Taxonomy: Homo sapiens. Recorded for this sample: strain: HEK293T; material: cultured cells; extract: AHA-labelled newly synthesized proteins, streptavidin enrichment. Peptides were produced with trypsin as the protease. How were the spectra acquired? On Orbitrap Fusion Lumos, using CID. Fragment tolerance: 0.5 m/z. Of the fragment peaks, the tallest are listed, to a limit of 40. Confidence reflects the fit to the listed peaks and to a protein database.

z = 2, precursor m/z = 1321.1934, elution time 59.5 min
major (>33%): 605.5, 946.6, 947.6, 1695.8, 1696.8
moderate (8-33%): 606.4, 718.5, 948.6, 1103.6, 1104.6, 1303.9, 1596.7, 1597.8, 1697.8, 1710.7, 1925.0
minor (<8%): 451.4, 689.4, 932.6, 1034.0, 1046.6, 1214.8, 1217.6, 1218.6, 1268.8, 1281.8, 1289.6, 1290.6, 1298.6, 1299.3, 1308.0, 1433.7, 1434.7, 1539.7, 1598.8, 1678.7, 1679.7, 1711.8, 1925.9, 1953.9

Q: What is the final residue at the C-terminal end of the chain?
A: Lysine (K).

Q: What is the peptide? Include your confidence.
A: [TMTpro]-SSPLGQNDNSEYVPMLPGK[TMTpro]
Est. probability: 99%

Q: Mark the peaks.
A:
y1: 451.4
y3: 605.5
y4: 718.5
y6: 946.6
b4: 689.4
b8: 1103.6
b9: 1217.6
b11: 1433.7
b12: 1596.7
b13: 1695.8
b13-NH3: 1678.7
y3 M+1: 606.4
y6 M+1: 947.6
b8 M+1: 1104.6
b9 M+1: 1218.6
b11 M+1: 1434.7
b13-NH3 M+1: 1679.7